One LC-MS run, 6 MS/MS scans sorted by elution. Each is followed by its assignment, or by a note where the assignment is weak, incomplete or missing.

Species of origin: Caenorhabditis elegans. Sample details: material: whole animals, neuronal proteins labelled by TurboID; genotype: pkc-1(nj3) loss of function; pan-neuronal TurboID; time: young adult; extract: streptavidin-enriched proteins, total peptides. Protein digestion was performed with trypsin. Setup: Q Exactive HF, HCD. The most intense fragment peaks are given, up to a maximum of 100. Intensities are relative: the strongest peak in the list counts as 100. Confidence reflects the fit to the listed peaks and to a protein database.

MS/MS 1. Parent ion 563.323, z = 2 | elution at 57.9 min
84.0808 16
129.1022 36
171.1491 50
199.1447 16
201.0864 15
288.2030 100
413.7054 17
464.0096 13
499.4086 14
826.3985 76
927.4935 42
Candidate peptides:
- VVNGQKPDIR	60%
Observed mass: 1124.631 Da
Fragment annotation: y2 288.2030; a2 171.1491; y8 927.4935; b2 199.1447; imm K-NH3 84.0808

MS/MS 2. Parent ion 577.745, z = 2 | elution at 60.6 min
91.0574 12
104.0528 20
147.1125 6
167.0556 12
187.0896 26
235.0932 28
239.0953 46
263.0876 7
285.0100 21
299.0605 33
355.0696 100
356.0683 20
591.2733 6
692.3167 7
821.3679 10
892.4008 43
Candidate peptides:
- MMAETEEASR	90%
Modifications: none | Chemical formula: C44H75N13O19S2 | Matched intensity: 31% | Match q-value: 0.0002 | Observed mass: 1153.475 Da
Fragment annotation: y8 892.4008; a2 235.0932; imm M 104.0528; y7 821.3679; y6 692.3167; b2 263.0876; y5 591.2733

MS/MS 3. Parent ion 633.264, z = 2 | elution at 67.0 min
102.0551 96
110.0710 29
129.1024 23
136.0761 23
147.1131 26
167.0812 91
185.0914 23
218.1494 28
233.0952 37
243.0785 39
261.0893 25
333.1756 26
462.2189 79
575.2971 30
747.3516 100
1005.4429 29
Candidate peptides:
- EMEEGDIEDAK	99%
Modifications: none | Chemical formula: C50H80N12O24S | Matched intensity: 76% | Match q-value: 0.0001 | Observed mass: 1264.513 Da
Fragment annotation: y7 747.3516; a1 102.0551; y4 462.2189; b2-H2O 243.0785; a2 233.0952; y5 575.2971; y9 1005.4429; y2 218.1494; y1 147.1131; y3 333.1756; b2 261.0893; y1-H2O 129.1024

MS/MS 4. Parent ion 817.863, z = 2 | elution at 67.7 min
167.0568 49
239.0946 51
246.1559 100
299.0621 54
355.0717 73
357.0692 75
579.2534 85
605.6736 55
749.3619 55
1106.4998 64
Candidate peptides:
- QGASGQDGNAGLSMDAR	90%
Modifications: none | Chemical formula: C62H103N23O27S | Matched intensity: 46% | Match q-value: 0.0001 | Observed mass: 1633.711 Da
Fragment annotation: y2 246.1559; y5 579.2534; y11 1106.4998; y7 749.3619

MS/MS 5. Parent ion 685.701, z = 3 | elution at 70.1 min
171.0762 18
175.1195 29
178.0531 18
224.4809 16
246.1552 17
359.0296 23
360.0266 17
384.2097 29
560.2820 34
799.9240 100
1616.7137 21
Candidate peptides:
- SGAQLPQRPGAPGAPPAANAAR	60%
Observed mass: 2054.081 Da
Fragment annotation: y17 2+ 799.9240; y8 2+ 384.2097; y1 175.1195; y2 246.1552

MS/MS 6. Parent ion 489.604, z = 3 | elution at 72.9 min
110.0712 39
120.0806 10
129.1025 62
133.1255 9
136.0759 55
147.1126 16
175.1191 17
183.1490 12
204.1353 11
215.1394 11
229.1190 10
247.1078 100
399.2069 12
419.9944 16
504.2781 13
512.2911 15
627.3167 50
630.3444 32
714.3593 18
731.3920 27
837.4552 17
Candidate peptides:
- KVDSTVPIDISHR	90%
Modifications: none | Chemical formula: C63H107N19O21 | Matched intensity: 33% | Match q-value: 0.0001 | Observed mass: 1465.790 Da
Fragment annotation: y5 627.3167; imm H 110.0712; b6 630.3444; y7 837.4552; y1 175.1191; y4 512.2911; y3 399.2069